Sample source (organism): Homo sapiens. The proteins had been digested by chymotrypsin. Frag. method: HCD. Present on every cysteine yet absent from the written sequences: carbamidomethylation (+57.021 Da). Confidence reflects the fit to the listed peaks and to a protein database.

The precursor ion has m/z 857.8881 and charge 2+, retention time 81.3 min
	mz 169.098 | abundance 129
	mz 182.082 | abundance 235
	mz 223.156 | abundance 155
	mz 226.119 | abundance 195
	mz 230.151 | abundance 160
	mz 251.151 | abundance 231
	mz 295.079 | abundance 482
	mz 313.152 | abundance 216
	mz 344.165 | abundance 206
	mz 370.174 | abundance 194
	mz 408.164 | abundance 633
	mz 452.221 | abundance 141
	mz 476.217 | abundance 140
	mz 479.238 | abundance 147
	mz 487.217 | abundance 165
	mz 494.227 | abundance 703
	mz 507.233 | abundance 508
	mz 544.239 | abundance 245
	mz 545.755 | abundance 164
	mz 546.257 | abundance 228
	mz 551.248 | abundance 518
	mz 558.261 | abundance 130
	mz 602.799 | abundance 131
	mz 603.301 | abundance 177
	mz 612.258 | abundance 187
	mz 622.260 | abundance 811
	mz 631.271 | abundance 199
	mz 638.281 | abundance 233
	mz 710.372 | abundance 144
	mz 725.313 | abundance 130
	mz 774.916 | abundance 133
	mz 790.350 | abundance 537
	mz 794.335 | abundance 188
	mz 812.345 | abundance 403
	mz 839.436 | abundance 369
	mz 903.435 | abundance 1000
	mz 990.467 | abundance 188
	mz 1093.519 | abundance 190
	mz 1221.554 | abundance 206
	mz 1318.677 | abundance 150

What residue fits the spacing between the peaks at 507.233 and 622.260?
The gap comes to 115.027. The residue that fits is aspartate (D), residue mass 115.027.

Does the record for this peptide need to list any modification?
Reportable modification: yes; oxidation on M1 and oxidation on M2.

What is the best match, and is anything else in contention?
M[Oxidation]M[Oxidation]IVDPAISSSGPAGSY [0.99]

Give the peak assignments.
903.44 = b(8), 622.26 = b(5), 494.23 = y(5), 408.16 = b(3), 790.35 = b(7), 551.25 = y(6), 507.23 = b(4), 295.08 = b(2), 812.35 = y(9), 839.44 = b(8)-CH4SO, 182.08 = y(1), 638.28 = y(7), 313.15 = internal SGPA, 1221.55 = b(12), 344.17 = b(3)-CH4SO, 226.12 = internal GPA, 1093.52 = y(12), 990.47 = b(9), 794.34 = y(9)-H2O, 479.24 = a(4), 476.22 = y(5)-H2O, 558.26 = b(5)-CH4SO, 725.31 = y(8), 169.10 = internal PA